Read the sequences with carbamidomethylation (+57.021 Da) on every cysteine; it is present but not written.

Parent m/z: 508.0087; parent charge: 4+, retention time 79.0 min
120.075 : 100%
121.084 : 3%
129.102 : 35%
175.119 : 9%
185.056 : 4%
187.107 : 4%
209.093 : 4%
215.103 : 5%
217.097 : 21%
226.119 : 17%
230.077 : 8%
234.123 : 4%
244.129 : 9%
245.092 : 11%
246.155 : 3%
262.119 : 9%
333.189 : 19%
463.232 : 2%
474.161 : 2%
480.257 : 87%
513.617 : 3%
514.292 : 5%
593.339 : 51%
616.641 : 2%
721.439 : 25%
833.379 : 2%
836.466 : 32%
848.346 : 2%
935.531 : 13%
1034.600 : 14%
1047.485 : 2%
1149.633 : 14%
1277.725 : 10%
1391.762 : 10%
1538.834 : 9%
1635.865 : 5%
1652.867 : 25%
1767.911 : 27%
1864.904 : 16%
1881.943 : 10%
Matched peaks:
  175.119 y1
  246.155 y2
  333.189 y3
  480.257 y4
  593.339 y5
  721.439 y6
  836.466 y7
  935.531 y8
  1034.600 y9
  1149.633 y10
  1277.725 y11
  1767.911 y15
  1881.943 y16
  262.119 b2
  463.232 y4-NH3
  1635.865 y14-H2O
  1864.904 y16-NH3
  245.092 b2-NH3
  234.123 a2
  187.107 DV-CO internal
  215.103 DV internal
  244.129 DK internal
Potential peptides:
1) FNNNFDKDVVDKIFSAR - very high, 99%
Modified residues: none
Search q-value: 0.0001
Residues whose order the peaks leave open: N3-D6

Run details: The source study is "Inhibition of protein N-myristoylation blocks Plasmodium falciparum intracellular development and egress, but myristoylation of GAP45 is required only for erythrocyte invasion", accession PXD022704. Sample from Plasmodium falciparum 3D7. The digesting enzyme was trypsin. Measurements were performed with Q Exactive as the instrument.